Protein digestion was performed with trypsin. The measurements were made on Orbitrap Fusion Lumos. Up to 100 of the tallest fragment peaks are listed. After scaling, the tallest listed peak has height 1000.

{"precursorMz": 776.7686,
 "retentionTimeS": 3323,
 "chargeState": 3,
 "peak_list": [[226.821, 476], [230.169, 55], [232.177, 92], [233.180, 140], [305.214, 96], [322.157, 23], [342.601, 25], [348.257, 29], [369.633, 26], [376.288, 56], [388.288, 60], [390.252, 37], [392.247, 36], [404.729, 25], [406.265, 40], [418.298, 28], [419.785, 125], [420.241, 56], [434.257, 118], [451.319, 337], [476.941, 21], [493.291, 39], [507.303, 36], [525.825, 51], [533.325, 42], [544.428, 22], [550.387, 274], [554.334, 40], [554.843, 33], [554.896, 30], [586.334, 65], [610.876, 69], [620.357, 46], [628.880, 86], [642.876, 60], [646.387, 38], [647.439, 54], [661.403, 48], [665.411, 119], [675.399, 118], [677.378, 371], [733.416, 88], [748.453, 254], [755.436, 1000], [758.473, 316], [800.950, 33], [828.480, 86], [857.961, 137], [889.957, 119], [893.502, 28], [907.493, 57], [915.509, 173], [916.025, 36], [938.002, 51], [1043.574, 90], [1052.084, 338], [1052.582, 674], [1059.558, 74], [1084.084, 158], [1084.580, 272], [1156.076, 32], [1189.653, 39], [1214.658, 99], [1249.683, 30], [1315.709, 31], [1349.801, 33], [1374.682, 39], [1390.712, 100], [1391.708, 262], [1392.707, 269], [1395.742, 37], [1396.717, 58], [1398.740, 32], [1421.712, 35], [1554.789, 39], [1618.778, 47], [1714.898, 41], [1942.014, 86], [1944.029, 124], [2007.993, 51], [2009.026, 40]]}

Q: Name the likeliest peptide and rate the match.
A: [+304.2071]-EK[+304.2071]M[+15.9949]TGLESYDVK[+304.2071]
Confidence: firm, 99%
Other candidates: none in contention

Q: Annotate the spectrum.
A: 305.214 -> cleaved tag; 406.265 -> a1; 434.257 -> b1; 451.319 -> y1; 507.303 -> b3++; 550.387 -> y2; 586.334 -> b5++; 642.876 -> b6++; 665.411 -> y3; 755.436 -> precursor-CH4SO+++; 828.480 -> y4; 889.957 -> b10++; 915.509 -> y5; 1214.658 -> y8; 1315.709 -> y9; 1398.740 -> y10-CH4SO

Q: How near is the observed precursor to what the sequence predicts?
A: The m/z should be 776.7694 in theory, so the error is -1.1 ppm.

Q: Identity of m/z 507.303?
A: m/z 507.303 is assigned as b3++, that is, the first 3 residues (EKM), charge 2+.